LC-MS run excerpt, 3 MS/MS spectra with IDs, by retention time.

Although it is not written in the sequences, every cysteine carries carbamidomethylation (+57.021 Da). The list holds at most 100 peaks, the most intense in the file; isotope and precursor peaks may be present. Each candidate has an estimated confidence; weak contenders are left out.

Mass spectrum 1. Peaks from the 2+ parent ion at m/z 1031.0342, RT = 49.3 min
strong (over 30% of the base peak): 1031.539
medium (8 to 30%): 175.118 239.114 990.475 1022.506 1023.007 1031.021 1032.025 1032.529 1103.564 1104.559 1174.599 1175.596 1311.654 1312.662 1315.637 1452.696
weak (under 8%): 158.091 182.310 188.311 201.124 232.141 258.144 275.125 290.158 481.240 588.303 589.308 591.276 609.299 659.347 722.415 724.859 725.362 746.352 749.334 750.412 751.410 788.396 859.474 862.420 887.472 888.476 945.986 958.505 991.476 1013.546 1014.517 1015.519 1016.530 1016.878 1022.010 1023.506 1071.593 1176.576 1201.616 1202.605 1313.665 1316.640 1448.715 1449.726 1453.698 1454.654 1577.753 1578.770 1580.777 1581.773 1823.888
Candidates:
#1 VASLLEHHALQLCQQTGR	99%
Identified fragments: y1-NH3 at 158.09; y1 at 175.12; internal-SL at 201.12; y2 at 232.14; b3 at 258.14; internal-HH at 275.13; a7 at 722.42; y12²⁺ at 724.86; y12²⁺ iso1 at 725.36; y6 at 749.33; b7 at 750.41; b7 iso1 at 751.41; a8 at 859.47; y7 at 862.42; b8 at 887.47; b8 iso1 at 888.48; y16²⁺ at 945.99; b9 at 958.51; y8 at 990.48; y8 iso1 at 991.48; b10 at 1071.59; y9 at 1103.56; y9 iso1 at 1104.56; y10 at 1174.60; y10 iso1 at 1175.60; y11 at 1311.65; y11 iso1 at 1312.66; y11 iso2 at 1313.67; y12 at 1448.72; y12 iso1 at 1449.73; y13 at 1577.75; y13 iso1 at 1578.77
Probable co-eluting peptide: HTLEQHNWNIEAAVQDR, 2+, precursor 1031.00. Ions: b2 at 239.11; b4 at 481.24; b5 at 609.30; y6 at 659.35; b6 at 746.35; y9 at 1015.52; y11 at 1315.64; y12 at 1452.70

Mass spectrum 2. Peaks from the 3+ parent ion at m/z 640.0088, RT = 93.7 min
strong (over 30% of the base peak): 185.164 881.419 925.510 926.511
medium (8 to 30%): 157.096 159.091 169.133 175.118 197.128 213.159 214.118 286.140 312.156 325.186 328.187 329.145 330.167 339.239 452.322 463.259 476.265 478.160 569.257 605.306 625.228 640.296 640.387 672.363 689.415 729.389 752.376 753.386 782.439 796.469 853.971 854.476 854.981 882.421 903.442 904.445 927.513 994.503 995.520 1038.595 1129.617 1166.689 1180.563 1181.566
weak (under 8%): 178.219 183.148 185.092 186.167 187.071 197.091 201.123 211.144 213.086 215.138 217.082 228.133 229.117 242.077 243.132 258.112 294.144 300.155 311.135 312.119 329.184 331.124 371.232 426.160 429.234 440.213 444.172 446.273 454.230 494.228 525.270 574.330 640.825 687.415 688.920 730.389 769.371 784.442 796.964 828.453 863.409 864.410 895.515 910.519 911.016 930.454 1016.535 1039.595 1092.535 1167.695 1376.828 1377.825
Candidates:
#1 VNFTVEVLLPDKASEEK	90%
Identified fragments: b2-NH3 at 197.09; b2 at 214.12; y8 at 903.44; y8 iso1 at 904.45; y9 at 1016.54; y10 at 1129.62
Probable co-eluting peptide: VLDSGAPIKIPVGPETLGR, 3+, precursor 640.37. Ions: y1 at 175.12; b2 at 213.16; b3 at 328.19; y4 at 446.27; y7 at 729.39; y9 at 925.51; y10 at 1038.60; y11 at 1166.69; y13 at 1376.83

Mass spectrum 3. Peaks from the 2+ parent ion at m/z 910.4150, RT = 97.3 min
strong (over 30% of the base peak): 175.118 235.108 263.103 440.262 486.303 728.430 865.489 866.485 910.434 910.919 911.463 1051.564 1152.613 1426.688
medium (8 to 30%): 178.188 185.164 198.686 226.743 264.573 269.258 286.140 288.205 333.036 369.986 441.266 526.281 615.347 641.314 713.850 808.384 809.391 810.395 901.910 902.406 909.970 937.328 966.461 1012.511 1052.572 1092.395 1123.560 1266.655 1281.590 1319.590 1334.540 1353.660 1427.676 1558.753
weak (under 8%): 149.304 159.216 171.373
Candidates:
#1 DFMCNTWHLEPTLR	99%
Identified fragments: y1 at 175.12; a2 at 235.11; b2 at 263.10; y2 at 288.21; y4 at 486.30; y8²⁺ at 526.28; y5 at 615.35; y11²⁺ at 713.85; y6 at 728.43; y7 at 865.49; y7 iso1 at 866.49; precursor-NH3²⁺ at 901.91; precursor-NH3²⁺ iso1 at 902.41; b7-H2O at 937.33; y8 at 1051.56; y8 iso1 at 1052.57; b8 at 1092.40; y9 at 1152.61; y10 at 1266.66; b10 at 1334.54; y11 at 1426.69

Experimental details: The sample was sourced from Homo sapiens. Recorded for this sample: material: retinal pigment epithelium, organelle-enriched fraction; clinical group: early AMD (Minnesota Grading System stage 2). The peptides result from digestion with trypsin. Instrument: Orbitrap Fusion Lumos.